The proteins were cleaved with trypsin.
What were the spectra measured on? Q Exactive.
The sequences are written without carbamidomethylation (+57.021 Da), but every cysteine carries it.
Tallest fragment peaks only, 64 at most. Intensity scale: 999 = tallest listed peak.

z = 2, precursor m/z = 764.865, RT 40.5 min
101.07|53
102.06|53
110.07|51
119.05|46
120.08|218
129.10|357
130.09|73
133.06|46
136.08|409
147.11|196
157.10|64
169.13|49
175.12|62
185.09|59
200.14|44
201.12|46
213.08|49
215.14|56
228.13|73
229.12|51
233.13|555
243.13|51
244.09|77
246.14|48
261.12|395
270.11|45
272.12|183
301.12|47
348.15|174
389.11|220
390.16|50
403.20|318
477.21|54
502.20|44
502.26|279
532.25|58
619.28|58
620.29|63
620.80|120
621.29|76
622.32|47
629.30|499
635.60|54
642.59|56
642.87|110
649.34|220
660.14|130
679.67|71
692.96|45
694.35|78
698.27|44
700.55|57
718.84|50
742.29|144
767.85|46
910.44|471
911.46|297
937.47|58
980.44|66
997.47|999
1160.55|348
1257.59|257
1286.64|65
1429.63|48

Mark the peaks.
ion	m/z
y1	175.12
y3	403.20
y4	502.26
y5	649.34
y7	910.44
y8	997.47
y9	1160.55
y10	1257.59
y10²⁺	629.30
y12	1429.63
b2	157.10
b3	272.12
b5	532.25
b6	619.28
y8-NH3	980.44
y10-H2O²⁺	620.29
y10-NH3²⁺	620.80
a2	129.10
DP-CO internal	185.09
DP internal	213.08
GDP internal	270.11
PYS internal	348.15
imm F	120.08
imm Y	136.08

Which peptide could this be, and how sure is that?
1. VGDPYSFNFVNNR | 0.99

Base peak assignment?
The peak at m/z 997.47 is the ion y8, which here means the last 8 residues (SFNFVNNR), charge 1+.

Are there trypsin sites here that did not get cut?
No site was missed.

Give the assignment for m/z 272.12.
The peak at m/z 272.12 is the ion b3, which here means the first 3 residues (VGD), charge 1+.